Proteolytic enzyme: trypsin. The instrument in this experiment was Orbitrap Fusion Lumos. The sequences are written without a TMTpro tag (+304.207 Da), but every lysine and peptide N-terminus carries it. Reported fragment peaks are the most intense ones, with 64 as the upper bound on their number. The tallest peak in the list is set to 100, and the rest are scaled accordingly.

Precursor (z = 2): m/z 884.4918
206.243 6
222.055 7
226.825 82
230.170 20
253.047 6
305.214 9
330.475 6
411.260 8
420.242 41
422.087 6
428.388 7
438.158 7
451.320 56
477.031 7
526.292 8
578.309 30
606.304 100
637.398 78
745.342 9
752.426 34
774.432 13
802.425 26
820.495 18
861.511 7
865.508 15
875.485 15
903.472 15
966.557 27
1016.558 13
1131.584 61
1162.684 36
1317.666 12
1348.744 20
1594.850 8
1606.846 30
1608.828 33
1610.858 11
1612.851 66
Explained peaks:
y(1) +K: 451.320
y(2) +W: 637.398
y(3) +D: 752.426
y(4) +L: 865.508
y(5) +T: 966.557
y(7) +PV: 1162.684
y(9) +GE: 1348.744
b(1) +D: 420.242
b(3) +GE: 606.304
b(5) +PV: 802.425
b(6) +T: 903.472
b(7) +L: 1016.558
b(8) +D: 1131.584
b(9) +W: 1317.666
a(3): 578.309
a(5): 774.432
prec-H2O²⁺: 875.485
PVTL internal: 411.260
intact tag: 305.214
Shortlist:
1. DGEPVTLDWK: 99%
PTMs: only the fixed ones; Calculated mass: 1766.9700 Da; Mass error: -0.5 ppm; Bond coverage: 7 of 9; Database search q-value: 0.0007; Observed mass: 1766.969 Da